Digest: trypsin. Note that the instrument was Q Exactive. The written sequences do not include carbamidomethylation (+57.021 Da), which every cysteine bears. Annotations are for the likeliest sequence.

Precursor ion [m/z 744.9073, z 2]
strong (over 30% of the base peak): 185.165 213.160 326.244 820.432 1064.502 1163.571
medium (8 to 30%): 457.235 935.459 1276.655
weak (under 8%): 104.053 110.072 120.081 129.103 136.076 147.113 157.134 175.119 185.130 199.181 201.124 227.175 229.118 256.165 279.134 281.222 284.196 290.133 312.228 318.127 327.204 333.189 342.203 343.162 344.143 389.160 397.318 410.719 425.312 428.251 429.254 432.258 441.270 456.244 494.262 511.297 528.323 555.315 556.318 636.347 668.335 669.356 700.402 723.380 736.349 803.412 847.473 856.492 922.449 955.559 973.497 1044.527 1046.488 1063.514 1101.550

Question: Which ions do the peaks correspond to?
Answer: {"175.119": "y1 +R", "333.189": "y3 +GT", "432.258": "y4 +V", "636.347": "y6 +GF", "723.380": "y7 +S", "820.432": "y8 +P", "410.719": "y8++", "935.459": "y9 +D", "1064.502": "y10 +E", "1163.571": "y11 +V", "1276.655": "y12 +I", "213.160": "b2 +LV", "326.244": "b3 +I", "425.312": "b4 +V", "803.412": "y8-NH3", "1046.488": "y10-H2O", "185.165": "a2", "397.318": "a4", "201.124": "internal VE-CO", "229.118": "internal VE", "312.228": "internal VIV", "342.203": "internal IVE", "344.143": "internal VED", "441.270": "internal VIVE", "457.235": "internal IVED", "120.081": "imm F"}

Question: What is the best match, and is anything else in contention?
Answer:
1) LVIVEDPSGFVGTR: confident

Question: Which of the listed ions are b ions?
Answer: b2, b3 and b4.